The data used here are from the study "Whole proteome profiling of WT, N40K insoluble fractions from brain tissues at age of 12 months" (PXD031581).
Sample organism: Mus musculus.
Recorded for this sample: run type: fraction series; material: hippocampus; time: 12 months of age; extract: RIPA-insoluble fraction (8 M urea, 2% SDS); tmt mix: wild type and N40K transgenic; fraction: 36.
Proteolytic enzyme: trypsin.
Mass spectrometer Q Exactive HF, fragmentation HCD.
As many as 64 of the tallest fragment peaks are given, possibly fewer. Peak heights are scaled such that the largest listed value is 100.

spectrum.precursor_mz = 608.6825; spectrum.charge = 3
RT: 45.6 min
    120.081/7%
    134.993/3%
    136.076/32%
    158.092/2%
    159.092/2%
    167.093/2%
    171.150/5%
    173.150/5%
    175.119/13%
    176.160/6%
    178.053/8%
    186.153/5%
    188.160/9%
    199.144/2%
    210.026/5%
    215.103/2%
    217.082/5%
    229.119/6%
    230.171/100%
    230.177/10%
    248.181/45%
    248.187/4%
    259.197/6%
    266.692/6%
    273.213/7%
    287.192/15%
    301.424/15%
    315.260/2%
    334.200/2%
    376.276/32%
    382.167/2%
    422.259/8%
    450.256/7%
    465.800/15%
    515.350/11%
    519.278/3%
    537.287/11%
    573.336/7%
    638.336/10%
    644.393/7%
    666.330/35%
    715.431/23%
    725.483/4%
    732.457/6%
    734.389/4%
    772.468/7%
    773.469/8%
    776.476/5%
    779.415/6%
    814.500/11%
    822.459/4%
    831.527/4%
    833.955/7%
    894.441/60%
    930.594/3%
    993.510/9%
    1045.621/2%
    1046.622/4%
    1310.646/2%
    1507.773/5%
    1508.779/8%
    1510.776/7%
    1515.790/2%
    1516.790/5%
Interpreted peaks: y1+ +K[+229.1629] = 376.276, y2++ +R = 266.692, y4+ +AE = 732.457, y5+ +V = 831.527, y6+ +V = 930.594, y6++ = 465.800, y7+ +D = 1045.621, b1+ +[+229.1629]-G = 287.192, b2+ +Y = 450.256, b3+ +S = 537.287, b4+ +E = 666.330, b5+ +L = 779.415, b6+ +D = 894.441, b7+ +V = 993.510, y2-NH3+ = 515.350, y3-NH3+ = 644.393, y4-NH3+ = 715.431, y5-NH3+ = 814.500, b3-H2O+ = 519.278, a1+ = 259.197, a2+ = 422.259, a4+ = 638.336, int. VV-CO = 171.150, int. VV = 199.144, int. DV = 215.103, int. SE = 217.082, int. LD = 229.119, Imm-Y = 136.076, intact tag = 230.171
Rank 1: [+229.1629]-GYSELDVVAERK[+229.1629]
Confidence: 99%
Precursor mass error: +3.4 ppm
Matched intensity: 65%
Observed mass: 1823.026 Da